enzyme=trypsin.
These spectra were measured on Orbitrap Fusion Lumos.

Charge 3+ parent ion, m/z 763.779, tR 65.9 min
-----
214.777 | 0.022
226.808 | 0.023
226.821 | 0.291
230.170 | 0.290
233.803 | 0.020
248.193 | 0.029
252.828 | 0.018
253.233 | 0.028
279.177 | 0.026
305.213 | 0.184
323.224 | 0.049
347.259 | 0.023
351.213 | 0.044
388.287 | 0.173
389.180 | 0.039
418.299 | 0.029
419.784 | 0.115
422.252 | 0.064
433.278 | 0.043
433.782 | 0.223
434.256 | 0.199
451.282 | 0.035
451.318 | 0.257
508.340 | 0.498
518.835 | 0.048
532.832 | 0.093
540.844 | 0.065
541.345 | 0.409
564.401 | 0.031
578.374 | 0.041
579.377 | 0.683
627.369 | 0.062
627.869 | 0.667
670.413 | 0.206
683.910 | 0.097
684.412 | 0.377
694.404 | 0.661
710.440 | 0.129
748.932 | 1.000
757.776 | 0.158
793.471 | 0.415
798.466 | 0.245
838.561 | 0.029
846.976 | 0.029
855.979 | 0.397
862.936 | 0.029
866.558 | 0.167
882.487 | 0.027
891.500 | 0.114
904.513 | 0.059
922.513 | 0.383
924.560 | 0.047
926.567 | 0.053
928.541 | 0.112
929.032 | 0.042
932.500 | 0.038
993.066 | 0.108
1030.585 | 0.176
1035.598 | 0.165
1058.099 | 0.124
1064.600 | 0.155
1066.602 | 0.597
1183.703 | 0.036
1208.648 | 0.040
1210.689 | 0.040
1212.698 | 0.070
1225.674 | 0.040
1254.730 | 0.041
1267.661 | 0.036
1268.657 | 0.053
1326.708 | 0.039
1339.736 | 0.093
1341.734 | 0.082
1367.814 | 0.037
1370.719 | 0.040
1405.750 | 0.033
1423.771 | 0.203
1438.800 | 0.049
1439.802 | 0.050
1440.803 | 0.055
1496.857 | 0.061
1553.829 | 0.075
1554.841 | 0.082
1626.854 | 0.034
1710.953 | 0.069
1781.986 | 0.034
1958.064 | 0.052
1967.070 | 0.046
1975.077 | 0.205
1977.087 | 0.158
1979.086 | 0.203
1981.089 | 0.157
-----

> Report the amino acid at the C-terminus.
Lysine, written K.

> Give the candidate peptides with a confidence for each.
- (+304.21)-EK(+304.21)PTW(+3.99)LEVDAGK(+304.21) - strong

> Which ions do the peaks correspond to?
451.318 (y1); 508.340 (y2); 579.377 (y3); 694.404 (y4); 793.471 (y5); 922.513 (y6); 1035.598 (y7); 1225.674 (y8); 1326.708 (y9); 1423.771 (y10); 928.541 (y11++); 434.256 (b1); 866.558 (b2); 433.782 (b2++); 532.832 (b4++); 1254.730 (b5); 627.869 (b5++); 1367.814 (b6); 684.412 (b6++); 1496.857 (b7); 748.932 (b7++); 798.466 (b8++); 1710.953 (b9); 855.979 (b9++); 1781.986 (b10); 891.500 (b10++); 1208.648 (y8-NH3); 1405.750 (y10-H2O); 846.976 (b9-H2O++); 882.487 (b10-H2O++); 838.561 (a2); 757.776 (parent-H2O+++); 389.180 (int(PTW(+3.99))); 305.213 (tag ion)

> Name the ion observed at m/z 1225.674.
What appears at m/z 1225.674 is y8, namely the last 8 residues (WLEVDAGK), charge 1+.

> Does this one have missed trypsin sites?
Count: 0.